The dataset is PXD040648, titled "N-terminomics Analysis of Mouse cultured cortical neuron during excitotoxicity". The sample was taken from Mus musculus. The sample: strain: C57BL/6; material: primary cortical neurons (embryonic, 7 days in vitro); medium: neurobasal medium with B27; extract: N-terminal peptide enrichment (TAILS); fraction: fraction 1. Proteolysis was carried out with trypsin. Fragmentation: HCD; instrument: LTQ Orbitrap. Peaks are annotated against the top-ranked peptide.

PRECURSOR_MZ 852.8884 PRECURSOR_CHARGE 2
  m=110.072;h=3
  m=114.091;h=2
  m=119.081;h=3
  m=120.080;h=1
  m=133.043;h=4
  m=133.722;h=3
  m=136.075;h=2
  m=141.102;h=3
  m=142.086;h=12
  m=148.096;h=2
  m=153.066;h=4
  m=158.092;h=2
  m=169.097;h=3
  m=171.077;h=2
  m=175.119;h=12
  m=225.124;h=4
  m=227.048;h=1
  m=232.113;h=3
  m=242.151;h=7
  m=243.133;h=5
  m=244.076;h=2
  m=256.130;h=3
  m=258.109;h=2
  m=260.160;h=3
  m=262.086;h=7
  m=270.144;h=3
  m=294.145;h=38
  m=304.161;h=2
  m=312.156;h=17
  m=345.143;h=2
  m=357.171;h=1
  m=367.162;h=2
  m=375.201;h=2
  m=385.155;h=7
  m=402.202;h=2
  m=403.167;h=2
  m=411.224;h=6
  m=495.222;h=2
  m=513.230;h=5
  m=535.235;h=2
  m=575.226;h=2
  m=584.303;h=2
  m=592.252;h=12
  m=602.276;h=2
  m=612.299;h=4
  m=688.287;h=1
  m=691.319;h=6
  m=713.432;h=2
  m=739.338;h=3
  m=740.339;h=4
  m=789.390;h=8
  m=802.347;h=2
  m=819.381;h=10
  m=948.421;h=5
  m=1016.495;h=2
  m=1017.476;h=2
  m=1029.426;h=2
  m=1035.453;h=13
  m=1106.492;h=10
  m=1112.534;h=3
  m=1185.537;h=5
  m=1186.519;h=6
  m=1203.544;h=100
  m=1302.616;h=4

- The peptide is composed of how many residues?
  Residues: 15.

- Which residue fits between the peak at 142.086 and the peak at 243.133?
  Here the gap is 101.047, a match for threonine (T) with its residue mass of 101.048.

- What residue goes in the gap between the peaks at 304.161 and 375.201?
  The two peaks differ by 71.040; this matches alanine (A), residue mass 71.037.

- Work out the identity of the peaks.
  a1 114.091
imm(C(cam)) 133.043
PA-CO internal 141.102
b1 142.086
y1-NH3 158.092
PA internal 169.097
y1 175.119
b2-H2O 225.124
b2 243.133
TC[+57.0215]-H2O internal 244.076
PAS internal 256.130
EQ internal 258.109
TC[+57.0215] internal 262.086
y2 304.161
SEQ internal 345.143
y3 375.201
b3-H2O 385.155
b3 403.167
PASEQ internal 513.230
y4 535.235
y5-NH3 575.226
y5 592.252
y11^2 602.276
PASEQV internal 612.299
y6 691.319
y7-NH3 802.347
y7 819.381
y8 948.421
y9 1035.453
y10 1106.492
y11-H2O 1185.537
y11-NH3 1186.519
y11 1203.544
y12 1302.616

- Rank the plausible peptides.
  {"[+42.0106]-VTC[+57.0215]VPASEQVGC[+57.0215]AER": "99%"}

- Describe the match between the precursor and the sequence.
  Calculated m/z: 852.8876; error: +0.9 ppm.

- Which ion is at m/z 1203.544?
  The signal at m/z 1203.544 is annotated y11: the last 11 residues (PASEQVGCAER), charge 1+.

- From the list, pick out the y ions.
  y1, y2, y3, y4, y5, y6, y7, y8, y9, y10, y11 and y12.